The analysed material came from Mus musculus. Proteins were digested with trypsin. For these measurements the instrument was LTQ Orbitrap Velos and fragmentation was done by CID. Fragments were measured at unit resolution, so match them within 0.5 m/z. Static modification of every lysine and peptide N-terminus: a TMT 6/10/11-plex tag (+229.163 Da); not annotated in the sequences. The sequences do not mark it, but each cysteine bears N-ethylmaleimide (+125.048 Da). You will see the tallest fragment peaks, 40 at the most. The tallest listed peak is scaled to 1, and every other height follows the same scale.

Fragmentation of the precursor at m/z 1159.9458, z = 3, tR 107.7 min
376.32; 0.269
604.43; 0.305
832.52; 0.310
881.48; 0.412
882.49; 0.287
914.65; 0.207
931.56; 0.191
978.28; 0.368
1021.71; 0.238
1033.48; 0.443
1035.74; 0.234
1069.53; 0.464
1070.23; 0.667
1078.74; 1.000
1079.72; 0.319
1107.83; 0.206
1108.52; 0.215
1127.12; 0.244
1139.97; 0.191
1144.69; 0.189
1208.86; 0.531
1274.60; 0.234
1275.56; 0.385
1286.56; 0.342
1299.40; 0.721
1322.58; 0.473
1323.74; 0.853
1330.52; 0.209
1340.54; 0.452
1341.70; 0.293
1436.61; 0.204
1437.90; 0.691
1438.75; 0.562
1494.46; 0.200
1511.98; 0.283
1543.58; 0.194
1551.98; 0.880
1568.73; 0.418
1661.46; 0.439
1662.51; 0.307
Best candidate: ILFYDSEQDKEQSNPYMVLDIDK, probability 99%
PTMs: only the fixed ones; Precursor mass error: +4.7 ppm; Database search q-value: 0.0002; From protein: Rho-associated protein kinase 2 (Rock2, P70336); Protein positions: 1182-1204; Protein's organism: Mus musculus
Explained peaks:
y1	376.32
y3	604.43
y5	832.52
b5	881.48
b5 13C	882.49
y6	931.56
b12(2+)	978.28
b13(2+)	1021.71
y14(2+)	1069.53
b14(2+)	1078.74
y15(2+) or b15(2+)	1127.12
b16(2+)	1208.86
b17(2+)	1274.60
y18(2+)	1299.40
y9	1322.58
b18(2+)	1323.74
b9	1340.54
b9 13C	1341.70
y10	1436.61
b20(2+)	1437.90
b21(2+)	1494.46
y21(2+)	1511.98
b22-17(2+)	1543.58
b22(2+)	1551.98
y22(2+)	1568.73